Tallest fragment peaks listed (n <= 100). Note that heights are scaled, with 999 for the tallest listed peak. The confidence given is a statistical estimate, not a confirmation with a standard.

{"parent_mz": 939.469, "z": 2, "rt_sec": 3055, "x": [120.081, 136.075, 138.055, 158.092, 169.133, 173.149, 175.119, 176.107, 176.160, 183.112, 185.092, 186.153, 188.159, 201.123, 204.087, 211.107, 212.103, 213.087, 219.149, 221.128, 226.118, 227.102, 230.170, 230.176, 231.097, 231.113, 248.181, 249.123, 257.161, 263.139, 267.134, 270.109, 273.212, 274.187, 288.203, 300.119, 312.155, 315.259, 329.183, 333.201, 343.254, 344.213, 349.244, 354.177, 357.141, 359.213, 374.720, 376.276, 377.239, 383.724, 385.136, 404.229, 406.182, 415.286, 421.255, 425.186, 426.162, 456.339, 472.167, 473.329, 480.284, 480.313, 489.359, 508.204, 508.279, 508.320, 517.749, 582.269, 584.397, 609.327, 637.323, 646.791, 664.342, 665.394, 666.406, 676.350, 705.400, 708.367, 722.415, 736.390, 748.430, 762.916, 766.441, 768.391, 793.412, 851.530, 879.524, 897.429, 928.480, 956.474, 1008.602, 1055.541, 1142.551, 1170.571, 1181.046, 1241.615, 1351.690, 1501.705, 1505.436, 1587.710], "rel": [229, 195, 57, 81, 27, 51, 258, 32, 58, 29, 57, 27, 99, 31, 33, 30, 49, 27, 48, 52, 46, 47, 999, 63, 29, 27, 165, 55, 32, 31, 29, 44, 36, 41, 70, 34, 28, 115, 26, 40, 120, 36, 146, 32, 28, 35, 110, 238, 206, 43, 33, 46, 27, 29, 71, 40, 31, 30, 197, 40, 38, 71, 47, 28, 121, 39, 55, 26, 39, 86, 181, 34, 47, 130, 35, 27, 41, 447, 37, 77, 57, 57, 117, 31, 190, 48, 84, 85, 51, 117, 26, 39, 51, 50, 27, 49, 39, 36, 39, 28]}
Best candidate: [+229.1629]-FMEVGYVDGTEFVR
Assignment confidence: firm
Molecular formula: C83[13C]4H129N18[15N]O25S
Matched intensity: 49%
Cleavages seen: 11 of 13
Protein match: RT1 class I, locus CE16 (RT1-CE16, A0ABK0L6U0)
Protein's organism: Rattus norvegicus
Precursor neutral mass: 1876.923 Da
Residues whose order the peaks leave open: G9-E11
Interpreted peaks: 175.119 (y1); 274.187 (y2); 421.255 (y3); 708.367 (y6); 1142.551 (y10); 1241.615 (y11); 1501.705 (y13); 377.239 (b1); 508.279 (b2); 637.323 (b3); 736.390 (b4); 793.412 (b5); 956.474 (b6); 1055.541 (b7); 1170.571 (b8); 158.092 (y1-NH3); 257.161 (y2-NH3); 404.229 (y3-NH3); 349.244 (a1); 480.284 (a2); 609.327 (a3); 928.480 (a6); 120.081 (immonium F); 136.075 (immonium Y); 230.170 (tag ion)

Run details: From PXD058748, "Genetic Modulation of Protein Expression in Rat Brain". Sample: Rattus norvegicus. The sample: material: whole brain. Proteins were proteolysed with trypsin. Acquisition: HCD on Orbitrap Fusion.